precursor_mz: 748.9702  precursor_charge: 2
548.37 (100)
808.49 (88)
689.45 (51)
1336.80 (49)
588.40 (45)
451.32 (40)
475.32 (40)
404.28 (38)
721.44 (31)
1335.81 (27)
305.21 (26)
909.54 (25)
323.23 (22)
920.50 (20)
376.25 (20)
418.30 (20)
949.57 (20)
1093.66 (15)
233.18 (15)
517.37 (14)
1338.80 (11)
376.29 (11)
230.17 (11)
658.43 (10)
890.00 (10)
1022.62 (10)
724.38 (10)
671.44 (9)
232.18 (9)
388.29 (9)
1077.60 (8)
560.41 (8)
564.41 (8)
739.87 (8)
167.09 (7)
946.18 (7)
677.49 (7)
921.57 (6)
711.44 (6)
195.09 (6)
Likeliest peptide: [+304.2071]-VALTPYPK[+304.2071] - 99%
Precursor mass error: -0.1 ppm
Intensity explained: 62%
Cleavages seen: 7 of 7
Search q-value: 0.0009
Species: Mus musculus
Precursor neutral mass: 1495.926 Da
What each peak is:
y1+: 451.32
y2+: 548.37
y3+: 711.44
y4+: 808.49
y5+: 909.54
y6+: 1022.62
y7+: 1093.66
b1+: 404.28
b2+: 475.32
b3+: 588.40
b4+: 689.45
b6+: 949.57
b4-H2O+: 671.44
a1+: 376.29
a3+: 560.41
a6+: 921.57
whole tag: 305.21

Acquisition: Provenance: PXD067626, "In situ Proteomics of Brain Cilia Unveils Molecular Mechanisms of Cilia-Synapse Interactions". The sample was sourced from Mus musculus. Conditions of this sample: extract: streptavidin-enriched biotinylated proteins; fraction: fraction 9. Proteolytic enzyme: trypsin. Fragmentation mode: HCD.